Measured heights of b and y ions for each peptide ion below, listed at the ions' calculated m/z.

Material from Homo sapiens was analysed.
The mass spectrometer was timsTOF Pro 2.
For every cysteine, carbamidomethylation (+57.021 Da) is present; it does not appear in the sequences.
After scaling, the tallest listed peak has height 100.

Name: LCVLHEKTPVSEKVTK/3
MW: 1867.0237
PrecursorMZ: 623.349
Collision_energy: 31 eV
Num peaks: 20
373.190 60 b(3)
444.263 77 y(8) 2+
491.263 100 b(8) 2+
604.366 60 y(5)
623.333 48 b(5)
623.356 78 y(11) 2+
691.398 50 y(6)
691.886 69 y(12) 2+
748.428 18 y(13) 2+
752.376 34 b(6)
761.408 16 b(13) 2+
790.467 45 y(7)
797.962 57 y(14) 2+
877.977 8 y(15) 2+
880.471 39 b(7)
887.520 19 y(8)
981.519 41 b(8)
988.567 59 y(9)
1116.662 35 y(10)
1382.764 47 y(12)

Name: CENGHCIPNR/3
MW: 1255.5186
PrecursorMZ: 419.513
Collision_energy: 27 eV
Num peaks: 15
289.162 16 y(2)
386.215 100 y(3)
398.698 42 y(6) 2+
404.123 12 b(3)
427.208 19 y(7) 2+
436.163 32 b(7) 2+
461.145 17 b(4)
484.230 25 y(8) 2+
499.299 35 y(4)
598.204 3 b(5)
659.329 94 y(5)
758.234 14 b(6)
796.388 7 y(6)
853.410 24 y(7)
967.453 9 y(8)

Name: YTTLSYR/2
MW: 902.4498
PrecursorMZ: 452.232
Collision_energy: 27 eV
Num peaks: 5
425.214 44 y(3)
538.298 27 y(4)
566.282 12 b(5)
639.346 100 y(5)
740.394 76 y(6)

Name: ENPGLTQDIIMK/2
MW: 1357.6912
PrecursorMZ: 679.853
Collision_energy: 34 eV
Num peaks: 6
504.321 63 y(4)
612.299 62 b(6)
848.455 100 y(7)
961.539 59 y(8)
1018.560 26 y(9)
1115.613 80 y(10)

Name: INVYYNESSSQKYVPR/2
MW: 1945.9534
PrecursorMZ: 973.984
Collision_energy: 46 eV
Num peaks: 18
228.134 54 b(2)
272.172 35 y(2)
327.203 45 b(3)
371.240 15 y(3)
490.266 100 b(4)
534.303 56 y(4)
653.329 17 b(5)
662.398 52 y(5)
767.372 41 b(6)
790.457 20 y(6)
877.489 42 y(7)
896.415 23 b(7)
964.521 21 y(8)
983.447 35 b(8)
1051.553 45 y(9)
1180.596 58 y(10)
1294.639 27 y(11)
1457.702 15 y(12)

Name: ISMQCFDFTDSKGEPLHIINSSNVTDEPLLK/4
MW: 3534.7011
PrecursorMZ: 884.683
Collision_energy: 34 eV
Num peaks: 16
460.222 42 b(4)
514.785 87 y(9) 2+
599.376 100 y(5)
620.253 68 b(5)
714.403 43 y(6)
815.451 38 y(7)
882.348 40 b(7)
914.519 47 y(8)
928.913 61 b(16) 2+
997.443 63 b(17) 2+
1028.562 30 y(9)
1038.552 76 y(19) 2+
1053.985 74 b(18) 2+
1203.629 39 y(22) 2+
1316.669 55 y(12)
1327.687 91 y(24) 2+

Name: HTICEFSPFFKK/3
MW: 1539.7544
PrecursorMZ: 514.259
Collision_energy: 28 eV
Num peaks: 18
275.208 25 y(2)
333.702 29 y(5) 2+
352.198 14 b(3)
377.218 26 y(6) 2+
422.276 25 y(3)
438.189 19 b(7) 2+
512.229 19 b(4)
569.345 19 y(4)
641.271 59 b(5)
666.397 100 y(5)
753.429 14 y(6)
788.340 25 b(6)
875.372 26 b(7)
900.498 11 y(7)
972.424 25 b(8)
1029.540 6 y(8)
1189.571 10 y(9)
1394.656 3 b(11)

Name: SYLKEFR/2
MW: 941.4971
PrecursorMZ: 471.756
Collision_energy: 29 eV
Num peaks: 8
322.187 15 y(2)
364.187 6 b(3)
451.230 37 y(3)
492.282 9 b(4)
579.325 100 y(4)
621.324 24 b(5)
692.409 81 y(5)
855.472 11 y(6)

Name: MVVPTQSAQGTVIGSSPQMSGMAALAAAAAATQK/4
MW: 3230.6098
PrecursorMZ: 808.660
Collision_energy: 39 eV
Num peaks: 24
231.116 46 b(2)
330.185 33 b(3)
376.219 39 y(3)
447.256 20 y(4)
518.293 47 y(5)
589.330 10 y(6)
660.367 23 y(7)
731.405 33 y(8)
743.376 27 b(7)
796.400 40 y(17) 2+
802.442 40 y(9)
814.413 43 b(8)
844.927 29 y(18) 2+
888.443 24 y(19) 2+
915.526 39 y(10)
942.471 27 b(9)
960.469 23 y(21) 2+
986.563 26 y(11)
999.493 14 b(10)
1017.011 100 y(22) 2+
1100.541 45 b(11)
1199.609 15 b(12)
1332.694 24 y(15)
1463.734 23 y(16)